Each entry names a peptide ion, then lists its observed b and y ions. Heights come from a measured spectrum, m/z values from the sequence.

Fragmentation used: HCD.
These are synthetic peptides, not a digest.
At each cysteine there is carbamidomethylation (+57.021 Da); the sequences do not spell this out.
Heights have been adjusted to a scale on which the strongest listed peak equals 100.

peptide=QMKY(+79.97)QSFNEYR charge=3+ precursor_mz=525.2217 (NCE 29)
175.119 16 y1
291.138 2 y4^2+
316.119 3 b4^2+
338.182 41 y2
364.672 3 y5^2+
467.225 28 y3
581.268 100 y4
631.231 17 b4
657.779 13 y9^2+
723.300 8 y10^2+
728.336 25 y5
815.368 21 y6
993.390 1 b7
1186.456 2 y8

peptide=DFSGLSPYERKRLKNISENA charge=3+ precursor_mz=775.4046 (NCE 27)
204.098 2 y2
263.103 5 b2
775.394 100 y7
859.471 2 y14^2+
902.987 4 y15^2+
953.021 1 b16^2+
959.529 1 y16^2+
988.040 6 y17^2+
996.537 1 b17^2+
1031.556 11 y18^2+
1061.058 3 b18^2+

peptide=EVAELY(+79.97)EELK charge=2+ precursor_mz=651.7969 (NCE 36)
147.113 37 y1
229.118 46 b2
260.197 40 y2
300.155 10 b3
389.239 21 y3
429.198 2 b4
437.702 13 y6^2+
518.282 32 y4
761.312 89 y5
874.396 100 y6
1003.438 13 y7
1074.475 74 y8

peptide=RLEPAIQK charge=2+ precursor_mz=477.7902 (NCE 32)
147.113 33 y1
248.648 2 b4^2+
270.192 2 b2
275.171 17 y2
284.166 4 b5^2+
340.708 3 b6^2+
388.255 4 y3
399.235 25 b3
496.288 3 b4
556.345 9 y5
567.325 95 b5
680.409 100 b6
808.468 40 b7

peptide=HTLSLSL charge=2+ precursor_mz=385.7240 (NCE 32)
110.071 14 Imm-H
132.102 82 y1
219.134 37 y2
239.114 100 b2
320.177 5 b6^2+
352.198 60 b3
439.230 40 b4
552.314 8 b5
639.346 4 b6

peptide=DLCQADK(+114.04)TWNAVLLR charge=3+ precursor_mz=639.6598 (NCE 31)
175.119 22 y1
229.118 24 b2
288.203 16 y2
389.149 24 b3
401.287 52 y3
436.261 3 y7^2+
473.208 2 b7^2+
500.355 60 y4
517.208 6 b4
571.393 64 y5
588.245 9 b5
607.854 9 y9^2+
665.367 6 y10^2+
685.436 100 y6
700.886 12 y11^2+
703.272 3 b6
764.915 4 y12^2+
844.930 23 y13^2+
871.515 45 y7
945.409 5 b7
972.562 31 y8
1046.457 5 b8
1329.727 6 y10
1400.765 3 y11

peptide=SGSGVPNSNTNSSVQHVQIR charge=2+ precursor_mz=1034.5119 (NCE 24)
175.119 6 y1
288.203 2 y2
289.114 6 b4
388.183 8 b5
416.262 12 y3
515.330 4 y4
652.389 8 y5
780.448 8 y6
800.353 2 b9
840.924 100 y15^2+
918.969 4 y17^2+
962.485 6 y18^2+
966.548 2 y8
1053.580 4 y9
1167.623 2 y10
1268.671 4 y11
1382.714 4 y12
1469.745 4 y13
1652.762 6 b17
1680.841 23 y15
1893.905 2 b19

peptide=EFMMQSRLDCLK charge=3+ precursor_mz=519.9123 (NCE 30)
147.113 17 y1
260.197 6 y2
277.118 4 b2
402.723 1 y6^2+
420.228 8 y3
446.239 23 y7^2+
510.269 52 y8^2+
535.254 3 y4
575.789 100 y9^2+
641.309 67 y10^2+
648.339 3 y5
714.843 6 y11^2+
891.472 3 y7
1019.530 3 y8

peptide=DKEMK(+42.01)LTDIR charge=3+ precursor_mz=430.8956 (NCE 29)
175.119 16 y1
244.129 7 b2
252.642 3 y4^2+
288.203 100 y2
337.663 6 b5^2+
373.172 13 b3
403.230 23 y3
444.728 1 b7^2+
504.212 12 b4
504.278 48 y4
617.362 33 y5
674.318 27 b5
787.402 1 b6

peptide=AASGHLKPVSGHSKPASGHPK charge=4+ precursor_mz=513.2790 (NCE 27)
143.081 14 b2
244.166 21 y2
333.190 1 b7^2+
347.188 32 y7^2+
424.194 4 b5
431.251 5 b9^2+
438.246 1 y4
453.249 14 b14^3+
454.751 3 y9^2+
462.581 13 y14^3+
485.600 3 b15^3+
505.279 3 y15^3+
509.279 14 b16^3+
525.278 5 y5
537.278 6 b6
538.290 1 b17^3+
551.791 4 y11^2+
571.807 6 b12^2+
588.660 6 y17^3+
595.307 17 y12^2+
596.315 9 y6
602.983 21 b19^3+
607.667 9 y18^3+
615.323 5 b13^2+
635.334 3 b20^3+
636.678 100 y19^3+
644.841 5 y13^2+
660.357 32 y20^3+
665.373 6 b7
679.370 14 b14^2+
693.368 58 y7
757.415 4 y15^2+
813.957 3 y16^2+
821.463 3 y8
908.495 3 y9

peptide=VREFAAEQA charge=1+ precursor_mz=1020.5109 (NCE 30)
218.114 15 y2
256.177 26 b2
347.156 6 y3
385.219 19 b3
532.288 13 b4
603.325 12 b5
636.299 7 y6
674.362 12 b6
803.405 100 b7
931.463 35 b8